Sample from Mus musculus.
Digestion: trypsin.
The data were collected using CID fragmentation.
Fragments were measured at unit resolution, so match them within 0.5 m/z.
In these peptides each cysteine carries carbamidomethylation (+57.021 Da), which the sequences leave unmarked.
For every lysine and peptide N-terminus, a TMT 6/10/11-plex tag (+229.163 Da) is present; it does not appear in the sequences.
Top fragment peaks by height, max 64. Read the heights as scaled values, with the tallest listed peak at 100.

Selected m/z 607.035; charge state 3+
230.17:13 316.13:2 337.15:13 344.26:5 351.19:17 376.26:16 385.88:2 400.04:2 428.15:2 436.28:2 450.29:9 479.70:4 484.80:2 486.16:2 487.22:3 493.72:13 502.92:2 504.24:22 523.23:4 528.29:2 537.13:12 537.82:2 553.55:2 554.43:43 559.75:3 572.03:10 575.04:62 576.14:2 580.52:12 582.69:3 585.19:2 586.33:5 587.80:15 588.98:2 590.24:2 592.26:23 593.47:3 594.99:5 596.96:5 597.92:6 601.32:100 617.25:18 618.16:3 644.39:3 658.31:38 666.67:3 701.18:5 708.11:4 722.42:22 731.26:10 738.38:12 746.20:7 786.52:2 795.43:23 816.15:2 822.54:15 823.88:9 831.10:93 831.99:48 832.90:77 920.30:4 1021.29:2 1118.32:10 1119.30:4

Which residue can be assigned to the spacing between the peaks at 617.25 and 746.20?
A difference of 128.95 is observed; it matches glutamate (E), residue mass 129.04.

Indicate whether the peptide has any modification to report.
Modifications to report: none.

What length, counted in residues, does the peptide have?
A total of 10 residues.

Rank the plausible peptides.
NKPTSSELQK
Match confidence: 99%

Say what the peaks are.
601.32 -> precursor-H2O+++ | 658.31 -> b8++ | 504.24 -> y2 | 722.42 -> b9++ | 617.25 -> y3 | 351.19 -> b2++ | 376.26 -> y1 | 493.72 -> b5++ | 537.13 -> b6++ | 738.38 -> y9++ | 1118.32 -> y8 | 450.29 -> b4++ | 746.20 -> y4 | 701.18 -> b2 | 344.26 -> b1 | 920.30 -> y6 | 1119.30 -> y8 isotope | 559.75 -> y8++ | 618.16 -> y3 isotope | 487.22 -> y2-NH3 | 528.29 -> b6-H2O++ | 486.16 -> y2-H2O